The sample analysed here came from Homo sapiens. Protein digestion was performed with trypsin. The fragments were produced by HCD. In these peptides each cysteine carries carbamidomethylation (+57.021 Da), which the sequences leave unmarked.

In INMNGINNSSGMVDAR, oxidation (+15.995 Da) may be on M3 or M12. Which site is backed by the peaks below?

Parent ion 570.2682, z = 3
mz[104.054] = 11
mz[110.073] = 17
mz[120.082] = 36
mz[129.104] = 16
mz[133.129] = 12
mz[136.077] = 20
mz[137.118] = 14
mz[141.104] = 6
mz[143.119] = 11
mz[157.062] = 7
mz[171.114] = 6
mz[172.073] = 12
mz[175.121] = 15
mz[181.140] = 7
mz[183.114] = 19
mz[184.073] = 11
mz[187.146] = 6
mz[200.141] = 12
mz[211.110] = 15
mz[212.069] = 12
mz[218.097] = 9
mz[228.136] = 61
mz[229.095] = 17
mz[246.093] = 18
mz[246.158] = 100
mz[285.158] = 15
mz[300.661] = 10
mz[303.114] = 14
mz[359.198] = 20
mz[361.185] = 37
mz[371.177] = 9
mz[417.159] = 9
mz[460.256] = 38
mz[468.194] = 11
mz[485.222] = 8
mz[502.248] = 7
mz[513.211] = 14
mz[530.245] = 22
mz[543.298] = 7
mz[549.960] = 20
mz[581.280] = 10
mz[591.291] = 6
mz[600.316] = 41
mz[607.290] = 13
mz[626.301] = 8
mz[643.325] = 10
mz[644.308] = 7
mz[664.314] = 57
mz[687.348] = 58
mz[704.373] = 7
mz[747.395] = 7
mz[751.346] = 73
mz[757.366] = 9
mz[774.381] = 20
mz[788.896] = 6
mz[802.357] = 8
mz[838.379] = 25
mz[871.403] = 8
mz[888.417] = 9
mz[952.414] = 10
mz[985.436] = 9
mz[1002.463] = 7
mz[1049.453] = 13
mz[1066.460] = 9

So it is M12: INMNGINNSSGM[Oxidation]VDAR. y6 at 664.314, y7 at 751.346 and y8 at 838.379 can be explained by M12 but not by M3.

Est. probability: 99%
Peak identities: M immonium 104.05 | int GI-CO 143.12 | int GI 171.11 | int NG 172.07 | y1 175.12 | a2 200.14 | b2-NH3 211.11 | int NM-CO 218.10 | b2 228.14 | int NN 229.10 | int NM 246.09 | y2 246.16 | int NGI 285.16 | int MNG 303.11 | y3 361.19 | int NMNG 417.16 | y4 460.26 | y9-NH3++ 468.19 | a5 502.25 | b5-NH3 513.21 | b5 530.25 | y11-H2O++ 581.28 | y6-CH4SO 600.32 | y5 607.29 | b6-NH3 626.30 | b6 643.33 | y6 664.31 | y7-CH4SO 687.35 | y7 751.35 | b7 757.37 | y8-CH4SO 774.38 | y8 838.38 | b8 871.40 | y9-CH4SO 888.42 | y9 952.41 | y10-CH4SO 1002.46 | y10-NH3 1049.45 | y10 1066.46